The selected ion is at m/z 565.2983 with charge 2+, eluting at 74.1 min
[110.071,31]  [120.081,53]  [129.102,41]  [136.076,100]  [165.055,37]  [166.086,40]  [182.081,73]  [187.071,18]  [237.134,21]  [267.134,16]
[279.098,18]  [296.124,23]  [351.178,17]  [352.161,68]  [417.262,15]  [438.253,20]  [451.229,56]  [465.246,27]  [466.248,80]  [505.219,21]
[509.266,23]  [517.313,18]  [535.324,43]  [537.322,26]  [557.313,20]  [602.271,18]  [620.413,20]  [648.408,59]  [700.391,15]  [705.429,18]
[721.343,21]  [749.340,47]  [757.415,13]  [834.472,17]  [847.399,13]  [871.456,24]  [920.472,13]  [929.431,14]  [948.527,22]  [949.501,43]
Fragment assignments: 182.081 y1 +Y; 296.124 y2 +N; 535.324 b5; 648.408 b6 +L; 705.429 b7 +G; 834.472 b8 +E; 279.098 y2-NH3; 517.313 b5-H2O; 466.248 b9-NH3(2+); 620.413 a6; 136.076 imm Y
Assignment: (pyro)-QPVKVLGENY (99%)
Modified residues: cyclisation to pyroglutamate on the N-terminus; Calculated monoisotopic mass: 1128.5815 Da; Error: +0.5 ppm; Cleavages seen: 5 of 9; Protein's organism: Homo sapiens; Neutral mass: 1128.582 Da

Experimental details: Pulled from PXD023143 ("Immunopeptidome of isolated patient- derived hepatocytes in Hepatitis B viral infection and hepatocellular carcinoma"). The sample was taken from Homo sapiens. Sample conditions: extract: HLA-I bound peptides (immunoprecipitation). The peptides were not produced by a protease digestion step. Precursors were fragmented using HCD; instrument: Orbitrap Fusion Lumos.